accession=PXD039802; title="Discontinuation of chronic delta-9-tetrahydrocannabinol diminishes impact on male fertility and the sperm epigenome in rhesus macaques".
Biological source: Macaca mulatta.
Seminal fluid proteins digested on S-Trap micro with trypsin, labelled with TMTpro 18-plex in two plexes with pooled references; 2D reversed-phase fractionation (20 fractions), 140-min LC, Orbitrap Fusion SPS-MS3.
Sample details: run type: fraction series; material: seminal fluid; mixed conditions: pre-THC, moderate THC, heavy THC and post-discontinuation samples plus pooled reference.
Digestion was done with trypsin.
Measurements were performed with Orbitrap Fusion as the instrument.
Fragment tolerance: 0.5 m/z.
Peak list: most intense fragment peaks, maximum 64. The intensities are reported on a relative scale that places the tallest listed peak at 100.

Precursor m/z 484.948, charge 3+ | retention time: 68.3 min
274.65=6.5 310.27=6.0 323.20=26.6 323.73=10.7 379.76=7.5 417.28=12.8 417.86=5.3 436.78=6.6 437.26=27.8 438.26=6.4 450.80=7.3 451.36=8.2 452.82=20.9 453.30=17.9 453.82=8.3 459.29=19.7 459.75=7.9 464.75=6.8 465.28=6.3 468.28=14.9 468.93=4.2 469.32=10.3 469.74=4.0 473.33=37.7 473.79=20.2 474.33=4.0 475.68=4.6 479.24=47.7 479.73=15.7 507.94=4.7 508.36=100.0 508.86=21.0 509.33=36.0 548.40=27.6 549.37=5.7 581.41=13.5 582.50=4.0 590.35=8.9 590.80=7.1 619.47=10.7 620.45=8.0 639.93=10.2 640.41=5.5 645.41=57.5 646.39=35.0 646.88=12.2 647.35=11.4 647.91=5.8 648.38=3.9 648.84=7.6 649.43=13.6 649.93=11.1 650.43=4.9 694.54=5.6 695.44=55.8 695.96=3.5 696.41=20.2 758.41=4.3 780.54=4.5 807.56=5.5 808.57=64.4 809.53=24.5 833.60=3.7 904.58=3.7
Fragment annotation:
y3 +YVR 437.26
y4 +A 508.36
y5 +H 645.41
y5^2+ 323.20
y6 +L 758.41
y6^2+ 379.76
y7^2+ +N 436.78
b1 +(tmtpro)-Y 468.28
b2 +L 581.41
b3 +N 695.44
b4 +L 808.57
b5^2+ +H 473.33
b6^2+ +A 508.86
b7^2+ +Y 590.35
b8^2+ +V 639.93
prec-H2O^3+ 479.24
y3 13C 438.26
b2 13C 582.50
b4 13C 809.53
ID: (tmtpro)-YLNLHAYVR [very strong]
Chemical formula: C62[13C]7H106N16[15N]2O16
Calculated mass: 1451.8210 Da
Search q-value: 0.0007
Observed mass: 1451.822 Da